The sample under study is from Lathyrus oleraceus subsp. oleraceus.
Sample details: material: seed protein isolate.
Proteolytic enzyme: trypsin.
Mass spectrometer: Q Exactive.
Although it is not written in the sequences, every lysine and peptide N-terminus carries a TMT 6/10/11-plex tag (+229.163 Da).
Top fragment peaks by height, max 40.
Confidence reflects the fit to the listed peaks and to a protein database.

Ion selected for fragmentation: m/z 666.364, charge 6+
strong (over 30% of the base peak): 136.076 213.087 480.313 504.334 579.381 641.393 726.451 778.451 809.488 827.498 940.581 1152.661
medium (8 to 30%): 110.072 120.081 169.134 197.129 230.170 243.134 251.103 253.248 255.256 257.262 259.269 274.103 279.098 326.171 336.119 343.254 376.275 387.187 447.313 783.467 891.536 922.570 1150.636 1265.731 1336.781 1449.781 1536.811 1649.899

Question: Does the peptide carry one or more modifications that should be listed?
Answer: No, none to report.

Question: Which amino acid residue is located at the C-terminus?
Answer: Lysine (K).

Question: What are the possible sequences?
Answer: LHVFTLPDLAYDYGALEPVISGEIMQIHHQK
Confidence in the match: 99%
Competing matches: n/a

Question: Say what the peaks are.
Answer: 809.488 b5-H2O, 136.076 imm. Y, 1152.661 b8, 827.498 b5, 480.313 b2, 641.393 y3, 940.581 b6, 579.381 b3, 213.087 int(PD), 778.451 y4, 726.451 b4, 504.334 y2, 169.134 int(PV-CO), 376.275 y1, 197.129 int(PV), 1536.811 y11, 922.570 b6-H2O, 326.171 int(LPD), 230.170 intact tag, 120.081 imm. F, 110.072 imm. H, 1649.899 y12, 1150.636 y7, 279.098 int(YD), 891.536 y5, 274.103 int(SGE), 1449.781 y10, 336.119 int(DYG), 251.103 int(YD-CO), 343.254 b1, 243.134 int(LE), 1336.781 b10, 387.187 int(ISGE)

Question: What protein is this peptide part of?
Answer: Superoxide dismutase [Mn], mitochondrial (SODA, P27084, Pisum sativum), residues 37 to 67; it is shared, with other genes numbering 1.

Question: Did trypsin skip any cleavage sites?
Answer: None.

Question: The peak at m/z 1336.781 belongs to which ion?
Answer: m/z 1336.781 is due to b10, that is, the first 10 residues (LHVFTLPDLA), charge 1+.